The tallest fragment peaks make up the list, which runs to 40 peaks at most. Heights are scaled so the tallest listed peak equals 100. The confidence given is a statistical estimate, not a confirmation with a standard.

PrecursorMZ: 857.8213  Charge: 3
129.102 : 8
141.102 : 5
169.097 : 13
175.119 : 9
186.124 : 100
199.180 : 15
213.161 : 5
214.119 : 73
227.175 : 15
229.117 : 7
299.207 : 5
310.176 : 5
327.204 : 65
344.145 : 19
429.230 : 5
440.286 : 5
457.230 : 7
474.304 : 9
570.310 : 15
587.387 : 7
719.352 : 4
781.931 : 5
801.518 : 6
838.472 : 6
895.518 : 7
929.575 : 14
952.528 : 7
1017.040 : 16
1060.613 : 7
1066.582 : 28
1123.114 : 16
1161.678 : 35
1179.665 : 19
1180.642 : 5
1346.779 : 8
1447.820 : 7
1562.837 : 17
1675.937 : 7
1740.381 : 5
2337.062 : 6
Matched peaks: 175.119: y_1 +R | 474.304: y_4 +SLV | 587.387: y_5 +L | 801.518: y_7 +TL | 929.575: y_8 +Q | 1060.613: y_9 +M | 1161.678: y_10 +T | 1346.779: y_12 +GK | 1447.820: y_13 +T | 1562.837: y_14 +D | 781.931: y_14²⁺ | 1675.937: y_15 +I | 838.472: y_15²⁺ | 952.528: y_17²⁺ +DI | 1017.040: y_18²⁺ +E | 1066.582: y_19²⁺ +V | 1123.114: y_20²⁺ +I | 1179.665: y_21²⁺ +L | 214.119: b_2 +NV | 327.204: b_3 +L | 440.286: b_4 +I | 310.176: b_3-NH3 | 186.124: a_2 | 299.207: a_3 | 199.180: internal LI-CO | 213.161: internal VL | 227.175: internal LI | 229.117: internal VE | 344.145: internal VED | 457.230: internal IVED
ID: NVLIVEDIIDTGKTMQTLLSLVR [confident, 99%]
Formula: C113H199N29O36S | Monoisotopic mass: 2570.4353 Da | Precursor mass error: +2.6 ppm | Bond coverage: 16 of 22 | Protein match: Hypoxanthine-guanine phosphoribosyltransferase (HPRT1, P00492) | Protein positions: 129-151 | Species: Homo sapiens | Order taken from the database: N1-V2, D7-I8, G12-K13, T17-L18, S20-V22

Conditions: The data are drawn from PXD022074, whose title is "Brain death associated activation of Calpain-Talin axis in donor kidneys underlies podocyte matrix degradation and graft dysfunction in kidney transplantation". The sample under study is from Homo sapiens. The sample: run type: fraction series; material: kidney cortex biopsy, pooled; fraction: gel slice 19. The peptides come from proteins digested with trypsin. The spectra were recorded on Q Exactive HF.